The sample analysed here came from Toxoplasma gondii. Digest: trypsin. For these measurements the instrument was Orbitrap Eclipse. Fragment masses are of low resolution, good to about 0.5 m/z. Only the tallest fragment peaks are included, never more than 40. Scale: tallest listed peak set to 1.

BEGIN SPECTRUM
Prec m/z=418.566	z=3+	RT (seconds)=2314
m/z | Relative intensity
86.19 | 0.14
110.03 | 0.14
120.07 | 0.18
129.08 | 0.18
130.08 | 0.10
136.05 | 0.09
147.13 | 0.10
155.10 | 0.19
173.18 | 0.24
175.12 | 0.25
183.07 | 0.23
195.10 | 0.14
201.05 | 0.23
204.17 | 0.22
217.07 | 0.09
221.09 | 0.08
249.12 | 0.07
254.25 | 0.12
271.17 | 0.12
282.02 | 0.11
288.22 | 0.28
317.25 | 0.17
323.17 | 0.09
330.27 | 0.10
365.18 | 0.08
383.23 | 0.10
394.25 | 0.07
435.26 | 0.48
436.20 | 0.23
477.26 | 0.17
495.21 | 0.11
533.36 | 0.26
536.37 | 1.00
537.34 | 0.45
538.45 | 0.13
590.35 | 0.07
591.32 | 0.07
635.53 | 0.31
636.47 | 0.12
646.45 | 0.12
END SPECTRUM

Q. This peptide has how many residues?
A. 12 residues.

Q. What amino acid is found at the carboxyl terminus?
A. Lysine (K)

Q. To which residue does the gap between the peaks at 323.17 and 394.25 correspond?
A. A gap of 71.08 fits alanine (A), residue mass 71.04.

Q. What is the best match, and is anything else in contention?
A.
1. GHQATLLSELGK (confidence 99%)

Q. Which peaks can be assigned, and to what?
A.
immonium L/I: 86.19
immonium H: 110.03
y1-H2O+: 129.08
y1+: 147.13
b2+: 195.10
y2+: 204.17
y3+: 317.25
b3+: 323.17
b4+: 394.25
b5-H2O+: 477.26
b5+: 495.21
y5+: 533.36
y6+: 646.45

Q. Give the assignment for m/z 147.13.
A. The peak at m/z 147.13 is assigned to y1+, which represents the last residue (K), charge 1+.

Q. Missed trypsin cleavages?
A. None were missed.

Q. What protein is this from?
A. B-box zinc finger domain-containing protein (TGME49_271880, S8EYN4), residues 332 to 343.